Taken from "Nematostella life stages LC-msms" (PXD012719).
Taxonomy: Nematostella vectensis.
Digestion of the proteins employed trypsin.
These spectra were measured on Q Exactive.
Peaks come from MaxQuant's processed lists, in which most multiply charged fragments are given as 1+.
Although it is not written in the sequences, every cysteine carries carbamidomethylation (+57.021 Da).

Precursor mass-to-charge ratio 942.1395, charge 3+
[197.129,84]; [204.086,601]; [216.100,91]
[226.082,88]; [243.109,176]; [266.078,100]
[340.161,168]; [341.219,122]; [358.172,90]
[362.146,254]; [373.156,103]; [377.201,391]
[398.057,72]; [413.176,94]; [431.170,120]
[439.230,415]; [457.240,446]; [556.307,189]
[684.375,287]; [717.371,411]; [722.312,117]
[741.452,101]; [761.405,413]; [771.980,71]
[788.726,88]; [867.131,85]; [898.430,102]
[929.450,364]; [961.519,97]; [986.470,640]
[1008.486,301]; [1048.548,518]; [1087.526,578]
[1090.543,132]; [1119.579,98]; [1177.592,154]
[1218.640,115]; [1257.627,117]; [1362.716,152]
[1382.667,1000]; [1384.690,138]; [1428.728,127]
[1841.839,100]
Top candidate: NQTSYQPTIGVICGSGLSSLGDLVTEK - highly likely, 90%
Modifications: only the fixed ones
Formula: C120H198N32O44S
Mass error: +0.2 ppm
Share of listed intensity explained: 22%
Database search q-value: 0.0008
Source protein: Purine nucleoside phosphorylase (NEMVEDRAFT_v1g207799, A7S700)
Peak labels: y10 = 1048.548; y7 = 761.405; y3 = 377.201; b2 = 243.109; y14 = 1362.716; b6 = 722.312; y12 = 1218.640; y9 = 961.519; b4-H2O = 413.176; b2-NH3 = 226.082